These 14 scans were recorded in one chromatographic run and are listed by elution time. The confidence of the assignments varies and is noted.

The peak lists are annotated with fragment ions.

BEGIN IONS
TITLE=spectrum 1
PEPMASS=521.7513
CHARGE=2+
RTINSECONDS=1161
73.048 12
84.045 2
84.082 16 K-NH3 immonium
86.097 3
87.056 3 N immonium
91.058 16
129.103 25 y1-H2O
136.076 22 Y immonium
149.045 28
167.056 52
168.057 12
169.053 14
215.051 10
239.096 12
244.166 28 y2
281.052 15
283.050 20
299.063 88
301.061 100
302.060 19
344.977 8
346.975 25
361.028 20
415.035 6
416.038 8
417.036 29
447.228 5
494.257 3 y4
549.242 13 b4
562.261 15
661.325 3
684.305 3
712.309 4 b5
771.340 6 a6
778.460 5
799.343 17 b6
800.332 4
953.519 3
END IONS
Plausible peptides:
1) YRNDYSPK (40%)

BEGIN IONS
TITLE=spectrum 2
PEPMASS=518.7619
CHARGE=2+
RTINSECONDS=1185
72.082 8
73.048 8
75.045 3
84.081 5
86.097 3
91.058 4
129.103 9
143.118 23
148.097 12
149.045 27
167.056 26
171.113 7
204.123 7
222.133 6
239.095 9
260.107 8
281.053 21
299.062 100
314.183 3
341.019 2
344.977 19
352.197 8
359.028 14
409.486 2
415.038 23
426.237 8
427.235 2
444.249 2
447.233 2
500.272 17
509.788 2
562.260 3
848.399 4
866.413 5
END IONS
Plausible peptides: no peptide assigned

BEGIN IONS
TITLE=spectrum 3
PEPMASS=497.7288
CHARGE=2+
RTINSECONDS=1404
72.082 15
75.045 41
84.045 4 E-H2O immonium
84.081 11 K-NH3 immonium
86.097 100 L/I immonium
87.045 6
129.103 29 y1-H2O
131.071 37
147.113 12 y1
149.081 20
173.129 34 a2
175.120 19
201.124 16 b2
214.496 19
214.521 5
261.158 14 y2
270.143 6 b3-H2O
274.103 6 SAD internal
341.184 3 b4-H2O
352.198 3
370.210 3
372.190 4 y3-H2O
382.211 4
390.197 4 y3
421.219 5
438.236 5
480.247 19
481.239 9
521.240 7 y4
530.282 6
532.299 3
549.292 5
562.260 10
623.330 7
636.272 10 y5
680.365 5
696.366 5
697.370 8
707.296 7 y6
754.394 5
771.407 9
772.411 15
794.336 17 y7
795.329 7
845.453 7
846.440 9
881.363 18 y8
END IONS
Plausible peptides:
1) LSSADMENK (99%)
Monoisotopic mass: 993.4437 Da | Error: -0.7 ppm | Intensity explained: 49% | Cleavages seen: 8 of 8 | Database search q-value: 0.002 | From protein: PRE-binding protein (PF3D7_1011800, Q8IJS7) | Species: Plasmodium falciparum

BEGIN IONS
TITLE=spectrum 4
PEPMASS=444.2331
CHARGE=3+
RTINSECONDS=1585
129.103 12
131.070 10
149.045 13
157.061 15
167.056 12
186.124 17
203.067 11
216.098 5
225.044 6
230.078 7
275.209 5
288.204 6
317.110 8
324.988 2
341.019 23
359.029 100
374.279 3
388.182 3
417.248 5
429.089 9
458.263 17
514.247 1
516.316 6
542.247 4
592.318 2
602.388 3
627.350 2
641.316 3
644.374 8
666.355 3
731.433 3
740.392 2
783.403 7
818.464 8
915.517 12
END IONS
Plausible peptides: none found

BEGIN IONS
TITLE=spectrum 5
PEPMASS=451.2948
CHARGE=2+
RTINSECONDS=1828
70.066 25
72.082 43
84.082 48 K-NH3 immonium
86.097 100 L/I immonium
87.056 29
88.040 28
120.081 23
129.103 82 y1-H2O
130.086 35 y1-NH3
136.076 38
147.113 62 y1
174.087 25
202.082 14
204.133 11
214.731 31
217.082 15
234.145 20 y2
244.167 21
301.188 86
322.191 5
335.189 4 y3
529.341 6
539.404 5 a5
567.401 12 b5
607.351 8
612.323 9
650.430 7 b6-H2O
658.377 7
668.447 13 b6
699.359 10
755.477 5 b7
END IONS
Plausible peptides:
1) IRIALTSK (65%)

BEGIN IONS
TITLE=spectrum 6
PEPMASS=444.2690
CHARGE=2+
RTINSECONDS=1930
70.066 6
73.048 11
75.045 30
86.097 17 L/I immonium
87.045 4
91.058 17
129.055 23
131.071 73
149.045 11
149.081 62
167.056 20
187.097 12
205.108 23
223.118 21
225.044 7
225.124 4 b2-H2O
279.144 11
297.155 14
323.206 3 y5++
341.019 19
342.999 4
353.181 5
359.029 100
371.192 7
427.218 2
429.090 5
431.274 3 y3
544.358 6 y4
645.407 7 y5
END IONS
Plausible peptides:
1) [Acetyl]-SLTLQKR (65%)

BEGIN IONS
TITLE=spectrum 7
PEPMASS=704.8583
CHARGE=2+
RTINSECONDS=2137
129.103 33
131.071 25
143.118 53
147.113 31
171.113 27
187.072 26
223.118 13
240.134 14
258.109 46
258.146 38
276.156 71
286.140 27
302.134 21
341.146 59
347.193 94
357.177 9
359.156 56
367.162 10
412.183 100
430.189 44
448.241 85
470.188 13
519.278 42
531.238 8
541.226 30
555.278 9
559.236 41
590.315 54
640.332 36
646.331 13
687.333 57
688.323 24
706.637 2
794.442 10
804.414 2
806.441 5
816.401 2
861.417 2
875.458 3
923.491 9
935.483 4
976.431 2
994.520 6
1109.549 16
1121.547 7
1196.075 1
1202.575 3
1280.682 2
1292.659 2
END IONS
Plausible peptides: unknown

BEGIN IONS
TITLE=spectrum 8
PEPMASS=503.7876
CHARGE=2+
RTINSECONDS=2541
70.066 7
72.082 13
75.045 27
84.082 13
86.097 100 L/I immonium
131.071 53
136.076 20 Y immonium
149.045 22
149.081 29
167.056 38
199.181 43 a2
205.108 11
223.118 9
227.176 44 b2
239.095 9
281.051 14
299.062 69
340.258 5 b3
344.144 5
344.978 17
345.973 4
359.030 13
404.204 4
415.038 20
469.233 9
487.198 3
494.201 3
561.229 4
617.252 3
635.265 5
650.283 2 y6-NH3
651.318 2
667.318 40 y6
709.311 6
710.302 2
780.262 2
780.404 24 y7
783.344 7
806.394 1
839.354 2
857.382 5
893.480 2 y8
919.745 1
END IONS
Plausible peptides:
1) LLIYGASNR (35%)

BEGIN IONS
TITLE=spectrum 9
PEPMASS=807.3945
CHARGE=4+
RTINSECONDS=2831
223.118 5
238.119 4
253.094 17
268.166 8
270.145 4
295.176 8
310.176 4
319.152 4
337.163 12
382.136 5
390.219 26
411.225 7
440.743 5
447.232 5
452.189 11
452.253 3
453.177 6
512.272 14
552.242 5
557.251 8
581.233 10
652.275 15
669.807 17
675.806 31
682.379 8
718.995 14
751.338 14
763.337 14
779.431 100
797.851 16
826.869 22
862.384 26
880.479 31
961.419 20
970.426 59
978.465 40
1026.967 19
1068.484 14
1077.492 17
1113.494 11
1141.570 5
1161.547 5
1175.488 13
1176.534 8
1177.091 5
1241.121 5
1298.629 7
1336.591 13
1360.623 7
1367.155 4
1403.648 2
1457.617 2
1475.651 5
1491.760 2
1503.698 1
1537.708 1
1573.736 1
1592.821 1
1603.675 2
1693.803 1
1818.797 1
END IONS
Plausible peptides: unassigned

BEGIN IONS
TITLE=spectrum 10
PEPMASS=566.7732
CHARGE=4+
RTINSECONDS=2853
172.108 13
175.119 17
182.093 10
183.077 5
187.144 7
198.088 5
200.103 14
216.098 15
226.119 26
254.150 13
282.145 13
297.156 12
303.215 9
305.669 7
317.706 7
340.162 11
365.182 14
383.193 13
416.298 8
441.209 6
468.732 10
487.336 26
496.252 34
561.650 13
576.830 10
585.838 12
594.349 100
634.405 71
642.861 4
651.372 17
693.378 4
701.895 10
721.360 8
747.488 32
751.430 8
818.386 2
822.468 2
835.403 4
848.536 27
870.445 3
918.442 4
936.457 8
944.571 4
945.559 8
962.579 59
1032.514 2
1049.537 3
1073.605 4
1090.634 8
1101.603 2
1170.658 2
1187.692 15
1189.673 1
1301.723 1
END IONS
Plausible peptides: no reliable match

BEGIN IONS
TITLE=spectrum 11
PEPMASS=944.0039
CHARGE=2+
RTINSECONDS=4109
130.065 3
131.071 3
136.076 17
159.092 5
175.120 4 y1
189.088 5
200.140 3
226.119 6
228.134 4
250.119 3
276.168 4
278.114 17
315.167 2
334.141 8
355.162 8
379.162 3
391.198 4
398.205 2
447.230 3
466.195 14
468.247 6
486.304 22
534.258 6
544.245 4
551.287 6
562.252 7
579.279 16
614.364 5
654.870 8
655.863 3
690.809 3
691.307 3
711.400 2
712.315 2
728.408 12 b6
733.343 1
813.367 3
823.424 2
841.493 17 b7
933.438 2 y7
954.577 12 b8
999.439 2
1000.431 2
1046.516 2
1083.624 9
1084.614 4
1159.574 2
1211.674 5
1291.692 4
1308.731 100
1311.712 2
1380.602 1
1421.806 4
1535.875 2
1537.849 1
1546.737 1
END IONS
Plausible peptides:
1) KM[Oxidation]IEPILLMDPMQRR (30%)

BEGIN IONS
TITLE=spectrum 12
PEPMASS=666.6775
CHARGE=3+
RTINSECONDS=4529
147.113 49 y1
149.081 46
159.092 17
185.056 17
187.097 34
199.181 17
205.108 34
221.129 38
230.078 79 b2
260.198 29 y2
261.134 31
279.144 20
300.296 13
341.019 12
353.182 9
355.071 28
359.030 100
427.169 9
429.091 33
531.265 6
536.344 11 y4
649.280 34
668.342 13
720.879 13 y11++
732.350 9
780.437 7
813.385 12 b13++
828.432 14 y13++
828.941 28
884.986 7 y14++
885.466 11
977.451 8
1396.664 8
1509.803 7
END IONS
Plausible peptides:
1) DNLSKDEEFLRDYILK (90%)
Monoisotopic mass: 1997.0106 Da | Error: +0.0 ppm | Intensity explained: 27% | Cleavages seen: 7 of 15 | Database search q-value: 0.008 | From protein: Protein KRI1, putative (PF3D7_0825500, Q8IB88) | Species: Plasmodium falciparum

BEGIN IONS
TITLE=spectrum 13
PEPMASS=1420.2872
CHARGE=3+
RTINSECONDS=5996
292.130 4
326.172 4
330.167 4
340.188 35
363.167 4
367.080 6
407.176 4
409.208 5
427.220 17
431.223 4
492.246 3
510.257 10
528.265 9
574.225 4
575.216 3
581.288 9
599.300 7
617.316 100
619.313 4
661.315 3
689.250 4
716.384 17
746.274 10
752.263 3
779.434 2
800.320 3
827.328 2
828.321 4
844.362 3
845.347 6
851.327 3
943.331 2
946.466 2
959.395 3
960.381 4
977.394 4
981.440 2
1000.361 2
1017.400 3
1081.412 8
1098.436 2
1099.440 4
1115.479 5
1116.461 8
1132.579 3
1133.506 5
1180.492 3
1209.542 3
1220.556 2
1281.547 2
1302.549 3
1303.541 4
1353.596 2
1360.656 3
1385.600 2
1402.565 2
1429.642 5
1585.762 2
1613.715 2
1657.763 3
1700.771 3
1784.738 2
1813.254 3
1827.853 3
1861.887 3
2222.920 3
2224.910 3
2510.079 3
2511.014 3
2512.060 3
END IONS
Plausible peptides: unassigned

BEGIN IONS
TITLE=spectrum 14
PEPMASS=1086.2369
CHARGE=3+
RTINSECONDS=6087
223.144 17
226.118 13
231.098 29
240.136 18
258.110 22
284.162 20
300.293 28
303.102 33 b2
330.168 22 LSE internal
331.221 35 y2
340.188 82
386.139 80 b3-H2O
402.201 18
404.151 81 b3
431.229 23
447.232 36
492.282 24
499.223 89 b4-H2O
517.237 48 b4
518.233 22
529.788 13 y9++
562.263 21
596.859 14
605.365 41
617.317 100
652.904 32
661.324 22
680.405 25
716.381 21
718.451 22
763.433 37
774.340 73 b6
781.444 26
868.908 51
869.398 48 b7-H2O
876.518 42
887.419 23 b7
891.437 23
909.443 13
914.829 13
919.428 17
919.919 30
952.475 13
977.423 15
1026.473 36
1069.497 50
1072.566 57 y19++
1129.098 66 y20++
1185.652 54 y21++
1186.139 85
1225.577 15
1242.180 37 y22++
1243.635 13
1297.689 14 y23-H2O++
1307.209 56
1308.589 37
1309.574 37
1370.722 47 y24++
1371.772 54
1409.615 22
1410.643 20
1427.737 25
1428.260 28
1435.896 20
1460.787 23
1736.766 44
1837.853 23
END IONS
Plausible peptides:
1) [Acetyl]-METIQELILSEENKTNIAVLNLGTNDRR (90%)
Monoisotopic mass: 3255.6769 Da | Error: +3.7 ppm | Intensity explained: 35% | Cleavages seen: 9 of 27 | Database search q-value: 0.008 | From protein: Hydroxymethyldihydropterin pyrophosphokinase-dihydropteroate synthase (PF3D7_0810800, Q8IAU3) | Species: Plasmodium falciparum

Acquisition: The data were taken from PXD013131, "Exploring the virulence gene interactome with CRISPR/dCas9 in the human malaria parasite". Biological source: Plasmodium falciparum 3D7. The study identifies proteins associated with var virulence gene regulatory elements in Plasmodium falciparum by targeting a tagged, catalytically inactive Cas9 to var promoters or introns, cross-linking, and immunoprecipitating chromatin for label-free proteomics. A non-targeted dCas9 strain served as background control, with replicate immunoprecipitations per strain. Experimental condition: strain: 3D7. The digest was prepared with trypsin. Instrument = Q Exactive HF-X; fragmentation = HCD.